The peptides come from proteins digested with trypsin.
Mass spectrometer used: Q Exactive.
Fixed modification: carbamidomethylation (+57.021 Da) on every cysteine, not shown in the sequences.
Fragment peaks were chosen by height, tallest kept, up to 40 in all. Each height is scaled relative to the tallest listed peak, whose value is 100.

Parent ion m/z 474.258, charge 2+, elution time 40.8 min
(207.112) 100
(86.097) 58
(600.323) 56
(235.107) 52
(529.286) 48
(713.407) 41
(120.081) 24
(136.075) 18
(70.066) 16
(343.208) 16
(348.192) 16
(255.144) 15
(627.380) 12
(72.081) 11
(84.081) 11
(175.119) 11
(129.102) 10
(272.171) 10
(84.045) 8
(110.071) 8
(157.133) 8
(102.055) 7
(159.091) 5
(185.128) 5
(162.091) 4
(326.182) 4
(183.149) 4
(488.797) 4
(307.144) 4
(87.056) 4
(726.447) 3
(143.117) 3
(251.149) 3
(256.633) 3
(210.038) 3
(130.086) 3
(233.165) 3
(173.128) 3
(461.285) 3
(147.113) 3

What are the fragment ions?
175.119 = y1 | 272.171 = y2 | 343.208 = y3 | 529.286 = y4 | 600.323 = y5 | 713.407 = y6 | 235.107 = b2 | 348.192 = b3 | 255.144 = y2-NH3 | 326.182 = y3-NH3 | 256.633 = y4-NH3²⁺ | 207.112 = a2 | 157.133 = int LA-CO | 185.128 = int LA | 70.066 = imm(P) | 86.097 = imm(L/I) | 120.081 = imm(F) | 159.091 = imm(W)

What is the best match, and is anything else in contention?
SFLAWAPR
Est. probability: 99%

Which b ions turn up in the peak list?
b2 and b3.

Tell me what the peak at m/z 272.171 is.
The m/z 272.171 peak is y2, meaning the last 2 residues (PR), charge 1+.

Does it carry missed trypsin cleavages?
None.